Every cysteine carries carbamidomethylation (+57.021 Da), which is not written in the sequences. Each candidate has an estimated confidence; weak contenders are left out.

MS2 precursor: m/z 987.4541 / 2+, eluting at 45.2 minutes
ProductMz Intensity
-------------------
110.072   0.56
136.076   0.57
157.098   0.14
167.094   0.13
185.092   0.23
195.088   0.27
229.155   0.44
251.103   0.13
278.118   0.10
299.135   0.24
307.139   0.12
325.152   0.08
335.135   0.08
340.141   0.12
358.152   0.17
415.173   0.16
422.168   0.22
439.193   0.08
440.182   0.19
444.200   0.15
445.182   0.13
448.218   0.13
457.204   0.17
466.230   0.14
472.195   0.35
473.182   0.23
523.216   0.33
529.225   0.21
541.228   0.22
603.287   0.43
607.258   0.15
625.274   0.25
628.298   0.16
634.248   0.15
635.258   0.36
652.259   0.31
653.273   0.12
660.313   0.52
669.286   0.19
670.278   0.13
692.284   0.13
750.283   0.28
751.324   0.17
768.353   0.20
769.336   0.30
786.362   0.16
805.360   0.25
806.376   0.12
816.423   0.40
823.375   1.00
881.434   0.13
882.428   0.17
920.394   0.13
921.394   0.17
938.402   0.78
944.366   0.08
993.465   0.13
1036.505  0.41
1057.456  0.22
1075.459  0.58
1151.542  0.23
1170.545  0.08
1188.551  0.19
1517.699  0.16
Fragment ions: 466.230 = y5, 603.287 = y6 +H, 660.313 = y7 +G, 823.375 = y8 +Y, 938.402 = y9 +N[Deamidated], 1075.459 = y10 +H, 1188.551 = y11 +I, 1517.699 = y14 +TEV, 457.204 = b5, 786.362 = b8 +TEV, 1036.505 = b10 +IH, 1151.542 = b11 +N[Deamidated], 325.152 = b4-18, 439.193 = b5-18, 440.182 = b5-17, 541.228 = b6-17, 669.286 = b7-18, 768.353 = b8-18, 769.336 = b8-17, 881.434 = b9-18, 882.428 = b9-17, 157.098 = int(PS-28), 167.094 = int(GH-28), 185.092 = int(PS), 195.088 = int(GH), 299.135 = int(PSN), 335.135 = int(GGYG), 358.152 = int(YGH), 415.173 = int(YGHG), 473.182 = int(HN[Deamidated]YG), 529.225 = int(PSNTE), 628.298 = int(PSNTEV), 110.072 = H immonium, 136.076 = Y immonium
Sequence: TGPSNTEVIHN[Deamidated]YGHGGYGL, probability 0.90
Calculated mass: 1972.8915 Da
Precursor mass error: +1.1 ppm
Bond coverage: 8 of 18
Protein's organism: Homo sapiens
Order taken from the database: T1-N5, T6-V8, G15-L19

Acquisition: The analysed material came from Homo sapiens. Frag. method: HCD.